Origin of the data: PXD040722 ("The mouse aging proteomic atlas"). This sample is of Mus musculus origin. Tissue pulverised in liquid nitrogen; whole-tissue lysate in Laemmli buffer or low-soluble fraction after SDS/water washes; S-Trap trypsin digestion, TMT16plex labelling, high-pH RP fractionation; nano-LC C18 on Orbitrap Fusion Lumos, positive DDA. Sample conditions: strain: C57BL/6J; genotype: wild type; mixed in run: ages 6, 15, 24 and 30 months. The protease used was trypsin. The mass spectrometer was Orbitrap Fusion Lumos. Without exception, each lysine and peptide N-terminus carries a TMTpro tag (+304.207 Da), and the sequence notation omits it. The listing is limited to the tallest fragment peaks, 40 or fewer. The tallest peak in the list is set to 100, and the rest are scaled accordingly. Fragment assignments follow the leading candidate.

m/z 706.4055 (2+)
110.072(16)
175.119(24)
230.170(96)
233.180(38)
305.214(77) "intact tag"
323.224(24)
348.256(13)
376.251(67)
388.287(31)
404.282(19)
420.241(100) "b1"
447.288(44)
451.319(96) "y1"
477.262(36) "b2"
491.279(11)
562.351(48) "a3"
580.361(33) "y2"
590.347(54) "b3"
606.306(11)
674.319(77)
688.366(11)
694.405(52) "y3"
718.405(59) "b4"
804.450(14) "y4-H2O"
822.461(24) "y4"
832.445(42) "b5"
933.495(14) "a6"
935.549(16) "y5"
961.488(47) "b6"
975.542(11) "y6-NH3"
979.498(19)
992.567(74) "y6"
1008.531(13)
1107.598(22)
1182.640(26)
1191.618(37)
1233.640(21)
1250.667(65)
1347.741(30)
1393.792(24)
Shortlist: {"DGLQNEK": "99%"}
Modifications: only the fixed ones
Elemental formula: C48[13C]14H104N12[15N]4O20
Theoretical neutral mass: 1410.7964 Da
Mass error: +0.0 ppm
Share of listed intensity explained: 52%
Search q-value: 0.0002
Order not shown by the fragments: none